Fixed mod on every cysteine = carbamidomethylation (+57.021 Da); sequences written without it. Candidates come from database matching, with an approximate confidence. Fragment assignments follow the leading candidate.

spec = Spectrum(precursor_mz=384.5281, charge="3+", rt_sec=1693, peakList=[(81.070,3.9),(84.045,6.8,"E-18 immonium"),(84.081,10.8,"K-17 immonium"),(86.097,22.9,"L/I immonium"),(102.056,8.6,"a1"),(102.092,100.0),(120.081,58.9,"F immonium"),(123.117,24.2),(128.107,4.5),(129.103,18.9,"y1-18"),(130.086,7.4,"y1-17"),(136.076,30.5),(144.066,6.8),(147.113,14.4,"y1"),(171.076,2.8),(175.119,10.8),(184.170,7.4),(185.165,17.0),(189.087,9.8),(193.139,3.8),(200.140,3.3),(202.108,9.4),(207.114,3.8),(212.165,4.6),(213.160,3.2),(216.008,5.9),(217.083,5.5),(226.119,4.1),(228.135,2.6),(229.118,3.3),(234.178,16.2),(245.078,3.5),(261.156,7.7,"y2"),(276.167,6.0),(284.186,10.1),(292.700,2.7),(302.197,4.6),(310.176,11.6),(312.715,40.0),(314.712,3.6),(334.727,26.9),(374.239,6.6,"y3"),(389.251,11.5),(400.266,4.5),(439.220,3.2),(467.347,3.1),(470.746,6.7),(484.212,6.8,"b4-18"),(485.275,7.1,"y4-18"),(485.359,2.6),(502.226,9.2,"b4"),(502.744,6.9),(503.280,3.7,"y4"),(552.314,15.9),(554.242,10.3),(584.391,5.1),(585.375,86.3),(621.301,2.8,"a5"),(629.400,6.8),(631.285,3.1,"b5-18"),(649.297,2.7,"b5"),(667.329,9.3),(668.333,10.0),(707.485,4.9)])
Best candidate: ERESFELNK (confident)
Modifications: none
Chemical formula: C49H78N14O18
Theoretical neutral mass: 1150.5619 Da
Mass error: +0.5 ppm
Intensity explained: 25%
Bonds covered: 5 of 8
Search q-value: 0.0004
Order not fixed by the main ion series: E1-S4

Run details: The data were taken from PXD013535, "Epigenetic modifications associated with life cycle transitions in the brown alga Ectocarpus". Organism: Ectocarpus siliculosus. Experimental condition: strain: Ec32; material: histones from isolated nuclei; extract: acid-extracted histones, SDS-PAGE gel band, protease digest. Enzymatic digestion was performed using trypsin. Note that the data were acquired on Q Exactive HF-X with HCD fragmentation.